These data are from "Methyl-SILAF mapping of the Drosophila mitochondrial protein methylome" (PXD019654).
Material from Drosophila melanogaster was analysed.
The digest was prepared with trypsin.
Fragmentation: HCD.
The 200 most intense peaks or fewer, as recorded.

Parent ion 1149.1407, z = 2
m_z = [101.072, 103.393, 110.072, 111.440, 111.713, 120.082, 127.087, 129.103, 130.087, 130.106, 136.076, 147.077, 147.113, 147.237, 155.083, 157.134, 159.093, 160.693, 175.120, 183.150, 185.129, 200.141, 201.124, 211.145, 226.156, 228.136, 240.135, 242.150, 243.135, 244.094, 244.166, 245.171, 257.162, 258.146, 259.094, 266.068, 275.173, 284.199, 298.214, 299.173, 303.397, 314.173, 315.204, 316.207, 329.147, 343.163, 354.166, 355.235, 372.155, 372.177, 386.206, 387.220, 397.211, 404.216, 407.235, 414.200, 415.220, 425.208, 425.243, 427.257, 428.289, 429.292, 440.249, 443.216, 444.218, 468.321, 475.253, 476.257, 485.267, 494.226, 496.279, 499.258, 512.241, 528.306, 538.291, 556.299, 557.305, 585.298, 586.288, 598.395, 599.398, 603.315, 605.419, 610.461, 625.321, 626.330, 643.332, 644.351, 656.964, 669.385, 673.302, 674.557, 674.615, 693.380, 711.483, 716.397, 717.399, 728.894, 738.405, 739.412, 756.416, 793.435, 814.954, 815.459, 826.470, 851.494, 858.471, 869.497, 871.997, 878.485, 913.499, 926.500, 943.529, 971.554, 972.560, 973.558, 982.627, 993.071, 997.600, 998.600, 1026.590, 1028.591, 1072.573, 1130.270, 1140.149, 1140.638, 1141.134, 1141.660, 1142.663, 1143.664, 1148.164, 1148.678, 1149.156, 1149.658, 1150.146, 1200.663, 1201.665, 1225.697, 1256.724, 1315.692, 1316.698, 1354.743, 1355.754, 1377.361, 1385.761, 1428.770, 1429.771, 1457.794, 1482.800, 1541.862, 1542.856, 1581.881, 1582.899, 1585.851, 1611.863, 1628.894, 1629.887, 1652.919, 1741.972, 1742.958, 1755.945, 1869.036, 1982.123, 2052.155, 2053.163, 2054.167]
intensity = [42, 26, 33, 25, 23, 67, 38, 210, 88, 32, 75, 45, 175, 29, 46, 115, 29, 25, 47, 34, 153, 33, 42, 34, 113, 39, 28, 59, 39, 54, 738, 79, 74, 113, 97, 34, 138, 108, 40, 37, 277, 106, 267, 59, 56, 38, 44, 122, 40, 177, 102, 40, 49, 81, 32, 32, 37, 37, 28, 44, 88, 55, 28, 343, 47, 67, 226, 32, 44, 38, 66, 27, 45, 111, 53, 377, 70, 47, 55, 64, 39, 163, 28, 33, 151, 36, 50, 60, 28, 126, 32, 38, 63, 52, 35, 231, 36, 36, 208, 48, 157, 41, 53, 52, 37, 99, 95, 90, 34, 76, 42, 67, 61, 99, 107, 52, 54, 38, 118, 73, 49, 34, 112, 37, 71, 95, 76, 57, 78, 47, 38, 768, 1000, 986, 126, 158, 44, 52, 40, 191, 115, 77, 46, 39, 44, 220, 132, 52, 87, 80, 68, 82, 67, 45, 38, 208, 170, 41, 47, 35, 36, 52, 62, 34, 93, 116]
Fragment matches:
147.113 y_1 +K
275.173 y_2 +Q
404.216 y_3 +E
475.253 y_4 +A
603.315 y_5 +Q
716.397 y_6 +L
943.529 y_8 +QV
1072.573 y_9 +E
1200.663 y_10 +K
1315.692 y_11 +D
1428.770 y_12 +L
1541.862 y_13 +L
1628.894 y_14 +S
814.954 y_14++
1741.972 y_15 +I
185.129 b_2 +AI
314.173 b_3 +E
443.216 b_4 +E
556.299 b_5 +L
669.385 b_6 +I
756.416 b_7 +S
869.497 b_8 +L
1354.743 b_12
1482.800 b_13 +Q
1581.881 b_14 +V
129.103 y_1-H2O
130.087 y_1-NH3
257.162 y_2-H2O
258.146 y_2-NH3
386.206 y_3-H2O
585.298 y_5-H2O
586.288 y_5-NH3
926.500 y_8-NH3
1611.863 y_14-NH3
425.208 b_4-H2O
538.291 b_5-H2O
738.405 b_7-H2O
851.494 b_8-H2O
157.134 a_2
415.220 a_4
528.306 a_5
200.141 internal QV-CO
201.124 internal IS
228.136 internal QV
242.150 internal LQ
243.135 internal IE
259.094 internal EE
329.147 internal QAE
354.166 internal IEE-H2O
372.177 internal IEE
101.072 Q immonium
130.106 y_1-H2O 13C
444.218 b_4 13C
476.257 y_4 13C
557.305 b_5 13C
717.399 y_6 13C
739.412 b_7-H2O 13C
815.459 y_14++ 13C
1201.665 y_10 13C
1316.698 y_11 13C
1355.754 b_12 13C
1429.771 y_12 13C
1542.856 y_13 13C
1629.887 y_14 13C
Sequence: AIEELISLLDKEQVLQAEQK, 0.99
Chemical formula: C101H173N25O35
Precursor mass error: +6.2 ppm
Intensity explained: 42%
From protein: Mitochondrial proton/calcium exchanger protein (Letm1, P91927)
Residues: 813-832
Observed mass: 2296.267 Da
Order taken from the database: A1-I2